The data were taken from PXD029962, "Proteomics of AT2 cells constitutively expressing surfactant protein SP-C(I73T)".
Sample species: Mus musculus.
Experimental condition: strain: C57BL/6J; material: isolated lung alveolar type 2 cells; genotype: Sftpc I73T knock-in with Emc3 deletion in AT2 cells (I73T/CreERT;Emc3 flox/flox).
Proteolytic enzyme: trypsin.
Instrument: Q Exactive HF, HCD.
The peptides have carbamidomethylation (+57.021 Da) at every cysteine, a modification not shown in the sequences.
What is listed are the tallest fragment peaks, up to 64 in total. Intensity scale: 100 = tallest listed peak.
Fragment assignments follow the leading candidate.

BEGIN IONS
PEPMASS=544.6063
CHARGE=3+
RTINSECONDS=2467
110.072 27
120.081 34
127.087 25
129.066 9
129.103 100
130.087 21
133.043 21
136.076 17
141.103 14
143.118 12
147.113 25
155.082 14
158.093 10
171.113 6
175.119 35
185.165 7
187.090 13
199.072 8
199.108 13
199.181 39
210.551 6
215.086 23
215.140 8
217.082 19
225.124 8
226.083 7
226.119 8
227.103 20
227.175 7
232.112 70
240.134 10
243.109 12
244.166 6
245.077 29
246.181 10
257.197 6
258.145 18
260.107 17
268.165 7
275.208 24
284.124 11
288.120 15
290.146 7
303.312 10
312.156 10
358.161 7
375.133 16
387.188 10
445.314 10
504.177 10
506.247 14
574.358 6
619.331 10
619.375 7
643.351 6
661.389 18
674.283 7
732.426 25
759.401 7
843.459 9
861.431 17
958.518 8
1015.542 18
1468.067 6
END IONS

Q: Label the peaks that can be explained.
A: {"147.11": "y1 +K", "275.21": "y2 +K", "445.31": "y4 +AV", "574.36": "y5 +E", "661.39": "y6 +S", "732.43": "y7 +A", "958.52": "y9 +PE", "1015.54": "y10 +G", "260.11": "b2 +CV", "375.13": "b3 +D", "504.18": "b4 +E", "674.28": "b6 +LG", "129.10": "y1-H2O", "130.09": "y1-NH3", "257.20": "y2-H2O", "843.46": "y8-H2O", "133.04": "a1", "232.11": "a2", "268.17": "int(LGP)", "284.12": "int(GPE)", "288.12": "int(EAS)", "358.16": "int(DEL)", "387.19": "int(SEAV)"}

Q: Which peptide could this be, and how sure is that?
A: CVDELGPEASEAVKK (0.99)

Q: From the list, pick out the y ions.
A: y1, y2, y4, y5, y6, y7, y9 and y10.